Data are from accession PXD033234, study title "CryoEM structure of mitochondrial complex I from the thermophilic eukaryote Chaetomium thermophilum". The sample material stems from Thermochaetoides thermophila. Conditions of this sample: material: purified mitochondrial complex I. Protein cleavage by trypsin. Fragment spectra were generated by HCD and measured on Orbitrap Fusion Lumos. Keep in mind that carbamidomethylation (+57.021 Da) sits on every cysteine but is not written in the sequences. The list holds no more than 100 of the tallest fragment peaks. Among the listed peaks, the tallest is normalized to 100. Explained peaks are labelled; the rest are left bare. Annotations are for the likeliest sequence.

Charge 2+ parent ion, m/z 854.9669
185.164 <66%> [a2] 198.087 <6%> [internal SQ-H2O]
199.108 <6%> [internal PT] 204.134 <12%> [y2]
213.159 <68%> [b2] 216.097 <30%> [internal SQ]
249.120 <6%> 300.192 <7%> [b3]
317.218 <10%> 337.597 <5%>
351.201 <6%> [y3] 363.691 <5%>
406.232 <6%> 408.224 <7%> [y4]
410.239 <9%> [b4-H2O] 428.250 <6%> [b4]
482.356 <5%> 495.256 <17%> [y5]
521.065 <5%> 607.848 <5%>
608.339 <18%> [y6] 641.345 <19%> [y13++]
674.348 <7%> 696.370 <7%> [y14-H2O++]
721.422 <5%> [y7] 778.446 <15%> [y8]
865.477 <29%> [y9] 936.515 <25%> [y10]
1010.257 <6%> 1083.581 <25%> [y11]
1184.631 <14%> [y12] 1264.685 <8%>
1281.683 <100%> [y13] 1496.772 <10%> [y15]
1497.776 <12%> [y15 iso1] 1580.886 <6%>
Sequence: LVSQPTFASGLLSGFGK, confident, 99%
Chemical formula: C79H125N19O23
Theoretical neutral mass: 1707.9196 Da
Precursor mass error: -0.2 ppm
Explained intensity: 88%
Bonds covered: 14 of 16
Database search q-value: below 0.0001